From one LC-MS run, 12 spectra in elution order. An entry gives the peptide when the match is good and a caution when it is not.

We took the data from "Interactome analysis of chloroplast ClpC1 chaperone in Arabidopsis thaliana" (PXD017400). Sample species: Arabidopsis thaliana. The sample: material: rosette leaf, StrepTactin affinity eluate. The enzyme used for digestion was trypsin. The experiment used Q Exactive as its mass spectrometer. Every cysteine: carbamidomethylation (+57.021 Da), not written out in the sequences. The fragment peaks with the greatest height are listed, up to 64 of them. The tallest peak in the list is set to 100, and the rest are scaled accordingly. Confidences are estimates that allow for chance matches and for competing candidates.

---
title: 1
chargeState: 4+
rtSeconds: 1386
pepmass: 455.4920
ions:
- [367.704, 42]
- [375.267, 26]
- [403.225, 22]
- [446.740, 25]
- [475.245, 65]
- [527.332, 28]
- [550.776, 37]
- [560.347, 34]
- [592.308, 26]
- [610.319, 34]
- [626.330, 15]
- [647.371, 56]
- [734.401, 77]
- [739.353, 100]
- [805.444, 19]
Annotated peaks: [(367.704, "y7^2"), (403.225, "y8^2"), (446.740, "y9^2"), (475.245, "y10^2"), (560.347, "y5"), (610.319, "b6-H2O"), (647.371, "y6"), (734.401, "y7"), (739.353, "b7-H2O"), (805.444, "y8")]
Interpretation: EAGLKEEIGSASSGIDKK, probability 0.90
Molecular formula: C76H131N21O30; Explained intensity: 78%; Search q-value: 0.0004; Observed mass: 1817.939 Da

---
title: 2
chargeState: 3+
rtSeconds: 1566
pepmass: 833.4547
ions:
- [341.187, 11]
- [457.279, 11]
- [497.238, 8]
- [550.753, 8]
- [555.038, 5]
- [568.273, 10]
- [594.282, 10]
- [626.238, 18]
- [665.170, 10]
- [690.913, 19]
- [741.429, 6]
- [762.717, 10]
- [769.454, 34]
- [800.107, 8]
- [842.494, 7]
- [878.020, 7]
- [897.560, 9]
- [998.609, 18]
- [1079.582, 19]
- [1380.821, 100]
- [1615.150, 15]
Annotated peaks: [(341.187, "b4"), (497.238, "b6-H2O"), (568.273, "b7-H2O"), (690.913, "y14^2"), (741.429, "y15^2"), (769.454, "y8"), (842.494, "y17^2"), (878.020, "y18^2"), (897.560, "y9"), (998.609, "y10"), (1079.582, "y23^2"), (1380.821, "y14")]
Interpretation: TPAASSASAATTTPATLTKPVGVNVGK, probability 0.90
Molecular formula: C107H184N30O38; Explained intensity: 73%; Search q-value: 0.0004; Observed mass: 2497.342 Da

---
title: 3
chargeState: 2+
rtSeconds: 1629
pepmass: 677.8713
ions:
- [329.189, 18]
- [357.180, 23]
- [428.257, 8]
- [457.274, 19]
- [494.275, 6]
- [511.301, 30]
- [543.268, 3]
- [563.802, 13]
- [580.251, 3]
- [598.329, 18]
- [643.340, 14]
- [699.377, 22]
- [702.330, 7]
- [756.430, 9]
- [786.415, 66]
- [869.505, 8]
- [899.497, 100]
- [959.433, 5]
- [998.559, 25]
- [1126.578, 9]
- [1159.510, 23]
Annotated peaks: [(357.180, "b4"), (494.275, "y5-NH3"), (511.301, "y5"), (598.329, "y6"), (699.377, "y7"), (786.415, "y8"), (899.497, "y9"), (998.559, "y10")]
Interpretation: GADLVLSTSPPAAR, probability 0.90
Molecular formula: C58H99N17O20; Explained intensity: 68%; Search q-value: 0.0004; Observed mass: 1353.728 Da

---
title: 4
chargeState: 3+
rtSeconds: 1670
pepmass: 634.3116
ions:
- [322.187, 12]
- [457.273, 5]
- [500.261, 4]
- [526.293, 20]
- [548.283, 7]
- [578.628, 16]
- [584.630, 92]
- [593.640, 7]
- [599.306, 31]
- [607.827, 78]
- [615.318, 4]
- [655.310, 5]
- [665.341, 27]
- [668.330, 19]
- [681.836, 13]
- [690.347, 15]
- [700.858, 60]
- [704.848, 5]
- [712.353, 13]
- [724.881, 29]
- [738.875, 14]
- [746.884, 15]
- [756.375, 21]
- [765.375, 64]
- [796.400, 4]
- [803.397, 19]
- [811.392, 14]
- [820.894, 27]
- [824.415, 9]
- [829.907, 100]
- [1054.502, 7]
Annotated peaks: [(322.187, "y2"), (526.293, "y8^2"), (548.283, "y4"), (599.306, "y9-NH3^2"), (607.827, "y9^2"), (665.341, "y10^2"), (668.330, "b11-H2O^2"), (700.858, "y11^2"), (756.375, "y12-H2O^2"), (765.375, "y12^2"), (820.894, "y13-H2O^2"), (824.415, "y6-NH3"), (829.907, "y13^2")]
Interpretation: ELEEADYPLRHPEFR, probability 0.99
Molecular formula: C85H125N23O27; Explained intensity: 63%; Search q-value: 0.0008; Observed mass: 1899.913 Da

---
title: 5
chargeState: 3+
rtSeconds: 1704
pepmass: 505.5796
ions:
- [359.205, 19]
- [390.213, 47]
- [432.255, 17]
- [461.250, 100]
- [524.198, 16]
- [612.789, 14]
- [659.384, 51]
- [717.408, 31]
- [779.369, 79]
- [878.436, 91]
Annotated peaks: [(390.213, "y3"), (461.250, "y4"), (524.198, "b5"), (659.384, "y6")]
Interpretation: YDSSAFGQVVATNR, probability 0.90
Molecular formula: C65H99N19O23; Explained intensity: 46%; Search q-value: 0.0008; Observed mass: 1513.717 Da

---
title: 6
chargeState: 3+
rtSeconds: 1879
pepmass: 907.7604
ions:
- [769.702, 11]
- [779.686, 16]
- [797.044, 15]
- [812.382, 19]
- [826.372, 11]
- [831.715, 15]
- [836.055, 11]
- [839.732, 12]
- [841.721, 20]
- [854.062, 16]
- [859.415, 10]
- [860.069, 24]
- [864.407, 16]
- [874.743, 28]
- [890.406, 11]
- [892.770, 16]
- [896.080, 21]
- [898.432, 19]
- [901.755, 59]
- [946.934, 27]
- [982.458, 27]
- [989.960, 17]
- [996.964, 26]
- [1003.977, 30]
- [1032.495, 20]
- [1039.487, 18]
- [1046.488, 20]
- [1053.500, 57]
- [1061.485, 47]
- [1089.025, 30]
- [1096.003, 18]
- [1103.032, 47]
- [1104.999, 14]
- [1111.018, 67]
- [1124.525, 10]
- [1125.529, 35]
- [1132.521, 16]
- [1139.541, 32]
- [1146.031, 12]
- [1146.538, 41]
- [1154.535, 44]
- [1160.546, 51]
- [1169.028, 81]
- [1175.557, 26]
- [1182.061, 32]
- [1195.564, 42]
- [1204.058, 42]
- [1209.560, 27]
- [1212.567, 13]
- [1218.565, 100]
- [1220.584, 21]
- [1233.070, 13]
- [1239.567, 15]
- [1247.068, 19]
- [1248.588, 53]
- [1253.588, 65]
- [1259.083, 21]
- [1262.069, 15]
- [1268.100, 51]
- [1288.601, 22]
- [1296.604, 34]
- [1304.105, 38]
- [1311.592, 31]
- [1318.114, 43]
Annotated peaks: -
Interpretation: no confident match
Observed mass: 2720.259 Da

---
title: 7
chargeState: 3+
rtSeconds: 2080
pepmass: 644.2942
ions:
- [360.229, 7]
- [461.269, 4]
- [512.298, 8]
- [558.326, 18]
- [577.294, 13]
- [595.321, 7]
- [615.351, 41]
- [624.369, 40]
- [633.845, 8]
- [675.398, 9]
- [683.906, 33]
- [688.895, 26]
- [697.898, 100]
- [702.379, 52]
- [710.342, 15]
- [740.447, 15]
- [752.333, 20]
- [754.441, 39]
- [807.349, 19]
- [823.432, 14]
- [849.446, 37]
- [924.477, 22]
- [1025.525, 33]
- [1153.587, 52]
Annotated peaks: -
Interpretation: unknown
Observed mass: 1929.861 Da

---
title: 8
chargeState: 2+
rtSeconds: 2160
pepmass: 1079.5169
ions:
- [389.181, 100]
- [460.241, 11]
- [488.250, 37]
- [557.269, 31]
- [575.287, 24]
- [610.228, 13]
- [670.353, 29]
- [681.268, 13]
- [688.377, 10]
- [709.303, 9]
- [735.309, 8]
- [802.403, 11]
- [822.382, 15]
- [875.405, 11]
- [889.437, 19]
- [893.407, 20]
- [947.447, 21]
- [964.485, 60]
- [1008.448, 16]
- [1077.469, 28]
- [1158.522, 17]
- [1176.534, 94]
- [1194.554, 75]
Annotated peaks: -
Interpretation: not identified
Observed mass: 2157.019 Da

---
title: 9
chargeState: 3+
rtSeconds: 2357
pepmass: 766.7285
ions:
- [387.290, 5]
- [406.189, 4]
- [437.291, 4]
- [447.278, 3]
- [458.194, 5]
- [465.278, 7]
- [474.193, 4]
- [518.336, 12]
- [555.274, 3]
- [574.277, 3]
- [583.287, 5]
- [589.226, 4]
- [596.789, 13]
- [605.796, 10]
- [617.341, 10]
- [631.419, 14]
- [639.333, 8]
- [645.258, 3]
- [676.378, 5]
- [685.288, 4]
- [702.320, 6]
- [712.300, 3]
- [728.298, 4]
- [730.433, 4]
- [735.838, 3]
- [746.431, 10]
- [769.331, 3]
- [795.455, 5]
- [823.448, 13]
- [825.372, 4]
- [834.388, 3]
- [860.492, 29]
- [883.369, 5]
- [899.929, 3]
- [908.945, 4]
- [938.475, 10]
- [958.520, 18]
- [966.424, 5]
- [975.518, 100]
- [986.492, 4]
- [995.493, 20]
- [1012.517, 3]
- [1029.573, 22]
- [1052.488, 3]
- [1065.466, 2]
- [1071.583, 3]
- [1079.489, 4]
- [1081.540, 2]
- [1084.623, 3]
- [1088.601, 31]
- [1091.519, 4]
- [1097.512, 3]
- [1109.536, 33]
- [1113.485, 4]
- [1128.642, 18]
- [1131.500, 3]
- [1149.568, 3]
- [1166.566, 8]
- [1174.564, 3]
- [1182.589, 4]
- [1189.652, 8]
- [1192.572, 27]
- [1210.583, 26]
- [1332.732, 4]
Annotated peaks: -
Interpretation: no reliable match
Observed mass: 2297.164 Da

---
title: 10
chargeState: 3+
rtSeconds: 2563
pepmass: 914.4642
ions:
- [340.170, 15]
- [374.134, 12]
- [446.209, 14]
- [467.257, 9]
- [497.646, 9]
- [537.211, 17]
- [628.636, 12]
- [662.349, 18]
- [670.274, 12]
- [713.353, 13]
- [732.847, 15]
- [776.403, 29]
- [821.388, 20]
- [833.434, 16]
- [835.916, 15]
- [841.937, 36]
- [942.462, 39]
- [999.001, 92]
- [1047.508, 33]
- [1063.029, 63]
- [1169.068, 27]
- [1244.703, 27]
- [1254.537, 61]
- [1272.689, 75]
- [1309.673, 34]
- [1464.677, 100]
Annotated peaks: -
Interpretation: unidentified
Observed mass: 2740.371 Da

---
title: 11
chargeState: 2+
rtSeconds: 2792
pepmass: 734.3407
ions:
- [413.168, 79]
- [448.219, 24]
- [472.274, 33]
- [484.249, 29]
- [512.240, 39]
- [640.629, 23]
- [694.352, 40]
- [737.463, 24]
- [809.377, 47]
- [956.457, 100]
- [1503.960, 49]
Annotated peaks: [(413.168, "b4"), (448.219, "y4"), (512.240, "b5"), (694.352, "y6"), (809.377, "y7"), (956.457, "y8")]
Interpretation: (pyro)-QSVDVFDFVSGER, probability 0.90
Molecular formula: C65H94N16O23; Explained intensity: 68%; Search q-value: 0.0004; Observed mass: 1466.667 Da

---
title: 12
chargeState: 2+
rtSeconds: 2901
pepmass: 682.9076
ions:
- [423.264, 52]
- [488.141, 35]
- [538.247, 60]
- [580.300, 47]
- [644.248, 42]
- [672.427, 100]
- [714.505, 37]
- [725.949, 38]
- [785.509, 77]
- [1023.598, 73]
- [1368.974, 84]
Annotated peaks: -
Interpretation: no peptide assigned
Observed mass: 1363.801 Da